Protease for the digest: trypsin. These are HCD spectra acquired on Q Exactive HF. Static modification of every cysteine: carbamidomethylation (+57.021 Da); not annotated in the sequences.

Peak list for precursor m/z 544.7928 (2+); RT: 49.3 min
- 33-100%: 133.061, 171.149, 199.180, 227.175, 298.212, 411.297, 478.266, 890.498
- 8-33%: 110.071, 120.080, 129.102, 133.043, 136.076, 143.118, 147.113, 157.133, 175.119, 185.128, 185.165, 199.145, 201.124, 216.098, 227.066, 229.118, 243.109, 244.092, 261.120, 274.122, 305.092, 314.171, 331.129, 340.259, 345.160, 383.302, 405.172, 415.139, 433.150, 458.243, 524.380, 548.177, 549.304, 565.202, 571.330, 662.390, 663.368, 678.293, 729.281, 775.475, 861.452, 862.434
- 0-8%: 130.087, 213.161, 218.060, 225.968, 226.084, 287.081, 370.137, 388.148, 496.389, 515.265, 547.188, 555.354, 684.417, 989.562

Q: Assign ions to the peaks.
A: 133.061 is y_1, 261.120 is y_2, 405.172 is y_4, 565.202 is y_5, 678.293 is y_6, 227.175 is b_2, 340.259 is b_3, 411.297 is b_4, 524.380 is b_5, 684.417 is b_6, 243.109 is y_2-H2O, 244.092 is y_2-NH3, 331.129 is y_3-NH3, 388.148 is y_4-NH3, 547.188 is y_5-H2O, 548.177 is y_5-NH3, 199.180 is a_2, 383.302 is a_4, 496.389 is a_5, 157.133 is int. LA-CO, 185.128 is int. LA, 216.098 is int. SQ, 218.060 is int. CG, 274.122 is int. LC, 287.081 is int. CGS-H2O, 298.212 is int. LLA, 305.092 is int. CGS, 345.160 is int. ALC, 433.150 is int. CGSQ, 458.243 is int. LALC, 133.043 is imm C(cam)

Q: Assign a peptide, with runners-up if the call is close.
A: ILLALCGSQN (confidence 99%)
Further peaks fit a co-eluting peptide: VVDLLAPYAK (2+), giving 147.113 is y_1, 199.145 is b_2, 314.171 is b_3, 478.266 is y_4, 549.304 is y_5, 662.390 is y_6, 775.475 is y_7, 890.498 is y_8, 989.562 is y_9